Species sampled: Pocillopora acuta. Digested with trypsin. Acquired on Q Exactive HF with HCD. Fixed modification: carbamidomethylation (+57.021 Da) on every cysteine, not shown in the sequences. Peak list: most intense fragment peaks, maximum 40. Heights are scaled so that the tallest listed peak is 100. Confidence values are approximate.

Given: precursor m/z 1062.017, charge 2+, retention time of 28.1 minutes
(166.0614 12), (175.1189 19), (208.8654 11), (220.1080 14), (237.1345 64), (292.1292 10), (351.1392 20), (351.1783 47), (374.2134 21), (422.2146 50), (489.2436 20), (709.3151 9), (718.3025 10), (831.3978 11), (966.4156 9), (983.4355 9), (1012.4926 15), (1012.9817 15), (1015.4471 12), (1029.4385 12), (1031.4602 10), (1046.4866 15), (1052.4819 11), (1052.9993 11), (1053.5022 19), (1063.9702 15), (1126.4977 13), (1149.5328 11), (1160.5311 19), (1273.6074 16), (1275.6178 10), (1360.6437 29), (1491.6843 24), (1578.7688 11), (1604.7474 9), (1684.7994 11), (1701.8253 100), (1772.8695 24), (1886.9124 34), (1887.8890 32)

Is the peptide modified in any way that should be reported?
None to report.

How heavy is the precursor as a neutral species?
Applying (m/z − 1.00728) × 2 yields 2122.019 Da.

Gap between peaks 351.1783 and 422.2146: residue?
Subtraction gives 71.0363, which matches the residue mass of alanine (A) (71.0371).

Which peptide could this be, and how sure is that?
  VHNAPIMSLNSQLNDDAQR - 99%

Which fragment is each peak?
y15+ 1701.8253
b2+ 237.1345
b4+ 422.2146
b3+ 351.1783
y17+ 1886.9124
y12+ 1360.6437
y13+ 1491.6843
y16+ 1772.8695
y3+ 374.2134
y4+ 489.2436
y1+ 175.1189
y10+ 1160.5311
precursor-NH3++ 1053.5022
y11+ 1273.6074
y9+ 1046.4866
y18++ 1012.4926
precursor-H2O++ 1052.9993
y7+ 831.3978
y15-NH3+ 1684.7994
y6+ 718.3025
b12-NH3+ 1275.6178
y14+ 1604.7474

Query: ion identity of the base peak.
The identity of the m/z 1701.8253 peak is y15+: the last 15 residues (PIMSLNSQLNDDAQR), charge 1+.

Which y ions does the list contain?
y1, y3, y4, y6, y7, y9, y10, y11, y12, y13, y14, y15, y16, y17 and y18.